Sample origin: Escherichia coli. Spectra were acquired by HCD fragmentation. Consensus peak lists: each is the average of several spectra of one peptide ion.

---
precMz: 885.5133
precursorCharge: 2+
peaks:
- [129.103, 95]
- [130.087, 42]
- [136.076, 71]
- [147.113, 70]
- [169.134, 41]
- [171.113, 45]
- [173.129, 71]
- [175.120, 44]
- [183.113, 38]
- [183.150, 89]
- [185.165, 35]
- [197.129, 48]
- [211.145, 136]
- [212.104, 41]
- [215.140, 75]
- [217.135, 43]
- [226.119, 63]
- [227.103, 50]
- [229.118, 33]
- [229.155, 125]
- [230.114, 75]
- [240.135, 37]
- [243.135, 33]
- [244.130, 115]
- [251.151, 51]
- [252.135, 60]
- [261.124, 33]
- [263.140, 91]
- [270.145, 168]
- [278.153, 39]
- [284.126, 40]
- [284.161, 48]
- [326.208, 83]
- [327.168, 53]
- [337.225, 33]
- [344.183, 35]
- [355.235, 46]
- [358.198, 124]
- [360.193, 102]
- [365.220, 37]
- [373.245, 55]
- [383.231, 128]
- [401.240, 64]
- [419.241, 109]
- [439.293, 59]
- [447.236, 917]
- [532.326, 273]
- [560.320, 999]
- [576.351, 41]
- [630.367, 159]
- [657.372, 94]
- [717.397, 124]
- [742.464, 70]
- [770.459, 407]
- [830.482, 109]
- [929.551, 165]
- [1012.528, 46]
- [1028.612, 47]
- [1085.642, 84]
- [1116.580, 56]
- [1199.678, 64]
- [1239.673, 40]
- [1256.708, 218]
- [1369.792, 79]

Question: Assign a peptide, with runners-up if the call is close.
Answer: VTSIIGNGVVLSPAALMK
How sure: 99%
Other possibilities: -

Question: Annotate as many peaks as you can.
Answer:
1256.708: y_13
270.145: b_3-H2O
929.551: y_9
630.367: y_6
383.231: b_4-H2O
717.397: y_7
830.482: y_8
129.103: y_1-H2O
1085.642: y_11
1369.792: y_14
173.129: a_2
147.113: y_1
1199.678: y_12
401.240: b_4
373.245: a_4
327.168: internal SPAA
1028.612: y_10
130.087: y_1-NH3
1239.673: y_13-NH3
278.153: y_2
183.113: b_2-H2O
240.135: internal PAA

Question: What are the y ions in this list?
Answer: y1, y2, y6, y7, y8, y9, y10, y11, y12, y13 and y14.

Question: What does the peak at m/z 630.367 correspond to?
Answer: m/z 630.367 is assigned as y_6, that is, the last 6 residues (PAALMK), charge 1+.

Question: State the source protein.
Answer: Adenylosuccinate synthetase (purA, P0A7D4), residues 65 to 82.